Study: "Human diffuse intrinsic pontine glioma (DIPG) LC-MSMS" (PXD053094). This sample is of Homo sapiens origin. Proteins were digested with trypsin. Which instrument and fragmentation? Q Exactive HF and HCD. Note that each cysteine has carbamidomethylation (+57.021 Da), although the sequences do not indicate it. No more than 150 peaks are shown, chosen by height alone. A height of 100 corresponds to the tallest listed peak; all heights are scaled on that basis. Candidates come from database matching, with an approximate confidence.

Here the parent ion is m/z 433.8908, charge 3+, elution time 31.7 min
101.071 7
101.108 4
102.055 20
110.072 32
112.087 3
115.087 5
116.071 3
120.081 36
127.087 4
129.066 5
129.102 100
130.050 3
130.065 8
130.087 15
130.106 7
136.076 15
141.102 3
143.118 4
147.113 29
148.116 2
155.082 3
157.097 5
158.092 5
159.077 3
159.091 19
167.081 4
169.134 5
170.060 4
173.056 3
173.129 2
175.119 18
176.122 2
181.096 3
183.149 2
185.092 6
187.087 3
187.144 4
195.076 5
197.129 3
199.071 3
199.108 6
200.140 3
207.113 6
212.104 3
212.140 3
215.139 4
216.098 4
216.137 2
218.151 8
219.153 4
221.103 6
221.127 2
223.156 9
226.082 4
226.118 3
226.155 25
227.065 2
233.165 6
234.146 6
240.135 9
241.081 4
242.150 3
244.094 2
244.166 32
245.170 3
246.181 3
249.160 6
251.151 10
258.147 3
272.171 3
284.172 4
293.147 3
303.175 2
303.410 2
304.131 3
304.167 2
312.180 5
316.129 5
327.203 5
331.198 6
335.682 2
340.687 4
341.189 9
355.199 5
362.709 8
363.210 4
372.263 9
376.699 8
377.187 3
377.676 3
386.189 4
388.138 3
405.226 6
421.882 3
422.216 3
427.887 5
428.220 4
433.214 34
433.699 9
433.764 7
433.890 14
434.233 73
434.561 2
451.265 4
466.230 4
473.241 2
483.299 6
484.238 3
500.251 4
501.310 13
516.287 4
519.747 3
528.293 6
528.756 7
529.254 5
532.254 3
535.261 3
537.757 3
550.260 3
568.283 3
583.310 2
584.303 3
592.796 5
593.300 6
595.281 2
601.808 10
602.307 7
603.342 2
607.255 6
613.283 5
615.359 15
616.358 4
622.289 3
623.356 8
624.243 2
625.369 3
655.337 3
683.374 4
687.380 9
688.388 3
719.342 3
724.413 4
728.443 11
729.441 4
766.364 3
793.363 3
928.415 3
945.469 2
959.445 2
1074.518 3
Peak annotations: 147.113 y1 | 244.166 y2 | 372.263 y3 | 501.310 y4 | 251.151 y4++ | 687.380 y5 | 945.469 y7 | 473.241 y7++ | 1074.518 y8 | 537.757 y8++ | 601.808 y9++ | 226.155 b2 | 355.199 b3 | 484.238 b4 | 613.283 b5 | 928.415 b7 | 528.756 b8++ | 129.102 y1-H2O | 130.087 y1-NH3 | 483.299 y4-H2O | 242.150 y4-H2O++ | 335.682 y5-NH3++ | 592.796 y9-H2O++ | 593.300 y9-NH3++ | 466.230 b4-H2O | 595.281 b5-H2O | 519.747 b8-H2O++ | 568.283 b9-H2O++ | 327.203 a3 | 427.887 p-H2O+++ | 433.890 p+++ | 388.138 int(EEE) | 101.108 immonium K | 102.055 immonium E | 159.091 immonium W | 148.116 y1 isotope | 245.170 y2 isotope | 428.220 p-H2O+++ isotope | 529.254 b8++ isotope | 602.307 y9++ isotope | 688.388 y5 isotope
Peptide: PKEEEWEKPK (prob. 99%)
Theoretical neutral mass: 1298.6507 Da
Matched intensity: 39%
From protein: Serrate RNA effector molecule homolog (SRRT, Q9BXP5)
Organism: Homo sapiens